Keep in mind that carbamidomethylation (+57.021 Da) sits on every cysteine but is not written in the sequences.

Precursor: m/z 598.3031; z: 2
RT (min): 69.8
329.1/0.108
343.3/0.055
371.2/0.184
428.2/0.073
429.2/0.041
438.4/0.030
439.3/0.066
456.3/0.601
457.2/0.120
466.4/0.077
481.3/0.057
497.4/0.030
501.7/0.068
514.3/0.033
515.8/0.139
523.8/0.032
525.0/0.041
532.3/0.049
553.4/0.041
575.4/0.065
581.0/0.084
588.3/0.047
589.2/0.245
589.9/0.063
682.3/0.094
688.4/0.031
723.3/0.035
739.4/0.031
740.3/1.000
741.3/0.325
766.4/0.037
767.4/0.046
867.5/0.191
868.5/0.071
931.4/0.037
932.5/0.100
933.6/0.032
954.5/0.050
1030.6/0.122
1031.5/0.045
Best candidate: LKDVPEGQYF
Confidence: 99%
Modifications: none | Elemental formula: C56H82N12O17 | Theoretical neutral mass: 1194.5921 Da | Matched intensity: 72% | Cleavages seen: 7 of 9 | From protein: Kynurenine formamidase (HNR31_000105, A0A7W0BWW4) | Protein positions: 171-180 | Protein's organism: Thermaerobacillus caldiproteolyticus | Neutral mass: 1194.592 Da | Peptide ends: one end was not made by the enzyme | Order not shown by the fragments: L1-K2, D3-V4
Interpreted peaks: {"y2": 329.1, "a4": 428.2, "b4": 456.3, "y3": 457.2, "y4": 514.3, "b9++": 515.8, "b5": 553.4, "p-H2O++": 589.2, "b6": 682.3, "y6-NH3": 723.3, "b7": 739.4, "y6": 740.3, "y6 isotope": 741.3, "b8": 867.5, "b8 isotope": 868.5, "y8": 954.5, "b9": 1030.6, "b9 isotope": 1031.5}

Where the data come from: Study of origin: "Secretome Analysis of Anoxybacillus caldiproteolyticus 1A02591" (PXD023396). The origin of the sample is Thermaerobacillus caldiproteolyticus. Sample conditions: strain: 1A02591; material: culture supernatant (secretome); medium: casein medium (0.3% casein, 0.2% yeast extract, artificial seawater, pH 7.5); time: 12 h growth at 55°C; extract: TCA/acetone precipitated proteins, trypsin digest; genome: JAEILW000000000. Peptides were produced with trypsin as the protease. Run on LTQ Orbitrap Elite, fragmented with CID. Expect fragment mass errors of up to 0.5 m/z.